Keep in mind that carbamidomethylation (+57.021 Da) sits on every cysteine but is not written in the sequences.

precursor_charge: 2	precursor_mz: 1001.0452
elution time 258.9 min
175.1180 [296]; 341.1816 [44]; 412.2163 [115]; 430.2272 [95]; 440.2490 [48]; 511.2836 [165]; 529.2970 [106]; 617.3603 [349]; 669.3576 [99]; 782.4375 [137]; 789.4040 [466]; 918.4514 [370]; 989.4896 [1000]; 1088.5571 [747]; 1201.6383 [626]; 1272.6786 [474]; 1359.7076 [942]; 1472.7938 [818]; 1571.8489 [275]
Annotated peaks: 175.12 [y1], 617.36 [y5], 789.40 [y7], 918.45 [y8], 989.49 [y9], 1088.56 [y10], 1201.64 [y11], 1272.68 [y12], 1359.71 [y13], 1472.79 [y14], 1571.85 [y15], 430.23 [b5], 529.30 [b6], 412.22 [b5-H2O], 511.28 [b6-H2O], 782.44 [b9-H2O]
What it could be:
#1 ASASLVLSALVAEGDTLIDR (50%)
#2 ASASLVISALVAEGDTLIDR (50%)
Measured neutral mass: 2000.076 Da

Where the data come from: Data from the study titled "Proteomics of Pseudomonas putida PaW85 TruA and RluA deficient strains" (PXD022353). The biological source of the sample is Pseudomonas putida KT2440. The sample: strain: PaW85 (KT2440 isogenic); material: whole cells; genotype: rluA deletion; medium: M9 glucose + casamino acids; time: mid-log phase. Protease used: trypsin. The measurements were made on LTQ Orbitrap XL.